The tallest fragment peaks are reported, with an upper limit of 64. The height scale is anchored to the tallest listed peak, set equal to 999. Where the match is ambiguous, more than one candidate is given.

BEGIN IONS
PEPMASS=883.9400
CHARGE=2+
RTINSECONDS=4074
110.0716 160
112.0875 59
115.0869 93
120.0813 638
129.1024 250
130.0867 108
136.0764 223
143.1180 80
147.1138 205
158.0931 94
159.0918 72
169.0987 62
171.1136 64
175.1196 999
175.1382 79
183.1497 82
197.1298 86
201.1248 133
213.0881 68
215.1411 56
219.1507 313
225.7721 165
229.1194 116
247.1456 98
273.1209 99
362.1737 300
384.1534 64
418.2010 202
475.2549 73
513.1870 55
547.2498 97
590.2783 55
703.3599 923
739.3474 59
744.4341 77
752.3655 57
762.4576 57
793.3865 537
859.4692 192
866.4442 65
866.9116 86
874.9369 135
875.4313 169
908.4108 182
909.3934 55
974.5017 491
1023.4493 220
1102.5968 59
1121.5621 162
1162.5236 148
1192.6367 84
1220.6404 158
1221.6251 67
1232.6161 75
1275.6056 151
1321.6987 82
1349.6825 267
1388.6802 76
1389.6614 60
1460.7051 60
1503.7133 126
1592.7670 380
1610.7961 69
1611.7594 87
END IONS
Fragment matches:
- imm R-NH3, 112.09
- imm F, 120.08
- y1-NH3, 158.09
- y1, 175.12
- internal DL-CO, 201.12
- a2, 219.15
- internal DL, 229.12
- b2, 247.15
- y2-NH3, 273.12
- b3, 362.17
- y3, 418.20
- b4, 475.25
- y4, 547.25
- y9²⁺, 590.28
- y11²⁺, 703.36
- b6, 744.43
- y12-NH3²⁺, 752.37
- y6, 793.39
- b7, 859.47
- precursor-H2O²⁺, 874.94
- precursor-NH3²⁺, 875.43
- y7, 908.41
- b8, 974.50
- y8, 1023.45
- b9, 1121.56
- y9-NH3, 1162.52
- a10, 1192.64
- b10, 1220.64
- y10-NH3, 1275.61
- b11, 1349.68
- y11-NH3, 1388.68
- b12-NH3, 1460.71
- y12-NH3, 1503.71
- b13, 1592.77
Putative peptide: FVDLLRDDFVEQDR, 99%
PTMs: none | Molecular formula: C78H119N21O26 | Monoisotopic mass: 1765.8635 Da | Explained intensity: 74% | Backbone bonds with an ion: 11 of 13 | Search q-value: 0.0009 | Cleavage: one end was not made by the enzyme

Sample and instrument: The peptides result from digestion with trypsin. Fragment ions were generated by HCD.